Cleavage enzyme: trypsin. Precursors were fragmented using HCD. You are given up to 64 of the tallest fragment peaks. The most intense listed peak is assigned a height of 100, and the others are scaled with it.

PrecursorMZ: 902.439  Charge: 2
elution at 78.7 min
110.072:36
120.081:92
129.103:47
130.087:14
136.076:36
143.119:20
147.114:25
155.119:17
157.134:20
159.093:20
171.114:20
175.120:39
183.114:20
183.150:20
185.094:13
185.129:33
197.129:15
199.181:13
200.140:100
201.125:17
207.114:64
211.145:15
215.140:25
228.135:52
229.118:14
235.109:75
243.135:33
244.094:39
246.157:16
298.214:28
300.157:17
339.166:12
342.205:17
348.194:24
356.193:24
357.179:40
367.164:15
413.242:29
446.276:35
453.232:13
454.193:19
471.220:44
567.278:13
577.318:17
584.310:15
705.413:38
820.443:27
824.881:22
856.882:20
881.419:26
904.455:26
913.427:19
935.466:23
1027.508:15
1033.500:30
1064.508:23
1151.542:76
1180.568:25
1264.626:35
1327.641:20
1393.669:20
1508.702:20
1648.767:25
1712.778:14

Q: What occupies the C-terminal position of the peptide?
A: Lysine, i.e. K.

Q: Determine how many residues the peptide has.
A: A total of 14 residues.

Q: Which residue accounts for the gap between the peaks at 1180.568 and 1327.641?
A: The match is phenylalanine (F): gap 147.073, residue mass 147.068.

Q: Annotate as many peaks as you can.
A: y1+ +K = 147.11 | y3+ +WL = 446.28 | y8+ = 1033.50 | y9+ +F = 1180.57 | y10+ +F = 1327.64 | b2+ +SF = 235.11 | b3+ +L = 348.19 | y1-H2O+ = 129.10 | y1-NH3+ = 130.09 | a2+ = 207.11 | Imm-F = 120.08 | Imm-W = 159.09

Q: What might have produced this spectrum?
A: SFLEFFSENQEWLK
Assignment confidence: probable, 90%

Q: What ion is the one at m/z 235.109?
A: m/z 235.109 is labelled b2+, which refers to the first 2 residues (SF), charge 1+.